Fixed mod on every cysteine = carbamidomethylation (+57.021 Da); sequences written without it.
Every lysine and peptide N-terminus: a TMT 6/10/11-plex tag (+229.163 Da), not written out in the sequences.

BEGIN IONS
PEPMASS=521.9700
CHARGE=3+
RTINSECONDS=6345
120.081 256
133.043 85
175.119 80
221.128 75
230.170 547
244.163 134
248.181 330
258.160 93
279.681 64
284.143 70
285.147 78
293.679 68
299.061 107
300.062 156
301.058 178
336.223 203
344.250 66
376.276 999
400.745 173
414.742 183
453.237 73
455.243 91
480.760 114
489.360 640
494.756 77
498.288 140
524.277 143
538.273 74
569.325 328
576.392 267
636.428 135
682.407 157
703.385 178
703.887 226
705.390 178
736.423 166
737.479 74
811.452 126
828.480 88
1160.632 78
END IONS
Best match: REALECSLK - confident
Monoisotopic mass: 1562.8856 Da; Precursor mass error: +1.6 ppm; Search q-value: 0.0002; Protein match: Endoplasmic reticulum transmembrane helix translocase (ATP13A1, Q9HD20); Organism: Homo sapiens; Neutral mass: 1562.888 Da; Order taken from the database: R1-E2, L4-E5
Interpreted peaks:
Imm-C(cam): 133.043
cleaved tag: 230.170
b2 2+: 258.160
b3 2+: 293.679
y1: 376.276
b5 2+: 414.742
y2: 489.360
b6 2+: 494.756
b2-NH3: 498.288
b7 2+: 538.273
b3-NH3: 569.325
y3: 576.392
b4-NH3: 682.407
y4: 736.423
b5-NH3: 811.452
b5: 828.480

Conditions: Origin (species): Homo sapiens. Conditions of this sample: material: lung tissue; clinical group: never-smoker lung adenocarcinoma without EGFR or ALK alteration; extract: tryptic peptides, high-pH reversed-phase fraction, global proteome; fraction: 19. Protease for the digest: trypsin. How were the spectra acquired? On Q Exactive, using HCD.